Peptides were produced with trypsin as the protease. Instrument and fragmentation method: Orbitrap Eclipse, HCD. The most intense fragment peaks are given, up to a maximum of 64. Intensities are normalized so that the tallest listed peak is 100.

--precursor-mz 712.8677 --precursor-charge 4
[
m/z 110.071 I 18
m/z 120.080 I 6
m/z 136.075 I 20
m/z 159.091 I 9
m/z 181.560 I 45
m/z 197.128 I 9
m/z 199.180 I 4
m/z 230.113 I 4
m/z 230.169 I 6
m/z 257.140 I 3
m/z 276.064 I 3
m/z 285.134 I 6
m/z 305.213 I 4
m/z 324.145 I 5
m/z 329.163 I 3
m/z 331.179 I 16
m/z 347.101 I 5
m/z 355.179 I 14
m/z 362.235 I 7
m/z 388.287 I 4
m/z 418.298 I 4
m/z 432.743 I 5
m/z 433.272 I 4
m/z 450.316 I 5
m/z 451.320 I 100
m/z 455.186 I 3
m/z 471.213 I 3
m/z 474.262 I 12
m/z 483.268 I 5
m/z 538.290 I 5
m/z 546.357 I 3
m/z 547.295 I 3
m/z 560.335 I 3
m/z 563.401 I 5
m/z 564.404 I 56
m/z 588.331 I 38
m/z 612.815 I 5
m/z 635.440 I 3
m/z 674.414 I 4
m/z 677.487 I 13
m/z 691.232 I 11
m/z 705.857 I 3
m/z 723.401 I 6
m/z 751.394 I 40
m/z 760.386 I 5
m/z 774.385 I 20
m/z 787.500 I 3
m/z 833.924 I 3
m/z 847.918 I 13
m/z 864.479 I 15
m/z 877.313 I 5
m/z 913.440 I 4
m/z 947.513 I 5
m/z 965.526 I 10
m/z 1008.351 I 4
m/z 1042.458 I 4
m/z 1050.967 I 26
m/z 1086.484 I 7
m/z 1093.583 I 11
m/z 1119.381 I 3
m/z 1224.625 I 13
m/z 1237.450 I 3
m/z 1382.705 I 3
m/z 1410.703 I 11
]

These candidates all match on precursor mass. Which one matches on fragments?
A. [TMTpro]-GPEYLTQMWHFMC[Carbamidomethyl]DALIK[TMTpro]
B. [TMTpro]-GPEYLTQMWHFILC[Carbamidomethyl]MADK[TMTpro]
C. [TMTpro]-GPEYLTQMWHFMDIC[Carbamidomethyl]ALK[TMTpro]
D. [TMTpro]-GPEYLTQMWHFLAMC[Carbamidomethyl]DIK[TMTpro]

Select A ([TMTpro]-GPEYLTQMWHFMC[Carbamidomethyl]DALIK[TMTpro]). The matched b and y ions number 16 for A, 11 for B, 14 for C and 12 for D.

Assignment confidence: very high, 99%
Identified fragments:
mz,ion
110.07,imm. H
120.08,imm. F
136.08,imm. Y
159.09,imm. W
230.11,internal TQ
257.14,internal HF-CO
276.06,internal C[Carbamidomethyl]D
285.13,internal HF
305.21,cleaved tag
324.15,internal WH
347.10,internal C[Carbamidomethyl]DA
362.24,b1
451.32,y1
455.19,internal MWH
471.21,internal WHF
560.34,a3
564.40,y2
588.33,b3
677.49,y3
723.40,a4
751.39,b4
774.39,b10^2
847.92,b11^2
864.48,b5
913.44,b12^2
947.51,b6-H2O
965.53,b6
1042.46,b14-NH3^2
1050.97,b14^2
1086.48,b15^2
1093.58,b7
1224.63,b8
1382.71,a9
1410.70,b9